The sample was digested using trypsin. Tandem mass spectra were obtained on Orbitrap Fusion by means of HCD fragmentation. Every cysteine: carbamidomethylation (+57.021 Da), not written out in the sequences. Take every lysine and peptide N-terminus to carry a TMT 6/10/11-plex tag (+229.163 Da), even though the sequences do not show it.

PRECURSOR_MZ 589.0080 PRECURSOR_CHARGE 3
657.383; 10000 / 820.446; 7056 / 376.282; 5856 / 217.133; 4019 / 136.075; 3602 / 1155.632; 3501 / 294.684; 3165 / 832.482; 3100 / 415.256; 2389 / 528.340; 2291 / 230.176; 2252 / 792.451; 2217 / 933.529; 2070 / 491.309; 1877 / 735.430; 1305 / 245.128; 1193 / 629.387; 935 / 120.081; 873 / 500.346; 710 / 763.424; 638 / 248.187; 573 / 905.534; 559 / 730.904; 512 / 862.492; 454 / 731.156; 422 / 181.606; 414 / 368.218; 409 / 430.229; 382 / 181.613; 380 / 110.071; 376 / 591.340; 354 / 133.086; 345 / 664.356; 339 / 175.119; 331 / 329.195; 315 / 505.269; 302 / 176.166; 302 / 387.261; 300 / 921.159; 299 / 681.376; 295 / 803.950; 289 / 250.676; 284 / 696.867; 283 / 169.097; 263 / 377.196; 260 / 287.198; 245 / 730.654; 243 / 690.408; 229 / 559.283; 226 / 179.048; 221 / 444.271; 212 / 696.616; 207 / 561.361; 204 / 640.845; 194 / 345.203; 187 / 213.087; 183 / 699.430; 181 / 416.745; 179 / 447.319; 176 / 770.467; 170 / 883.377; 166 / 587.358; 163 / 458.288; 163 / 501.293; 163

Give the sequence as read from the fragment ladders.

Since the precursor at m/z 589.0080 has charge 3+, its neutral mass is 1764.002 Da.

Start at 19.018 (water plus a proton) and follow the y series from the C-terminus:
y1 376.282: +357.264 = K(+229.16)
y2 491.309: +115.027 = D
y4 735.430: +244.121 = a gap (could be F + P, or L/I + M, in either order)
y5 832.482: +97.052 = P
Mass difference, last y ion to MH+: 932.53 = a gap, not read here

b series, read from the N-terminus, beginning at a proton (1.007):
b1 287.198: +286.191 = G with the terminal +229.16
b2 415.256: +128.058 = Q
b3 528.340: +113.084 = L/I
b4 657.383: +129.043 = E
b5 820.446: +163.063 = Y
b6 933.529: +113.083 = L/I

Putting the steps together: GQLEYLP[244.121]DK. This is not a full sequence. Mass does not tell L from I, so L stands for either.

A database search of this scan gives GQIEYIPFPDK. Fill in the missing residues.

- FP: calculated 244.121, observed 244.121
Whole peptide: calculated 1763.986 Da, measured 1764.002.

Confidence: 0.99
Annotation: 376.282 [y1], 491.309 [y2], 294.684 [y3(2+)], 735.430 [y4], 368.218 [y4(2+)], 832.482 [y5], 416.745 [y5(2+)], 287.198 [b1], 415.256 [b2], 528.340 [b3], 657.383 [b4], 820.446 [b5], 933.529 [b6], 730.904 [y10-H2O(2+)], 387.261 [a2], 500.346 [a3], 629.387 [a4], 792.451 [a5], 905.534 [a6], 213.087 [int(PD)], 217.133 [int(PF-CO)], 245.128 [int(PF)], 120.081 [imm F], 136.075 [imm Y]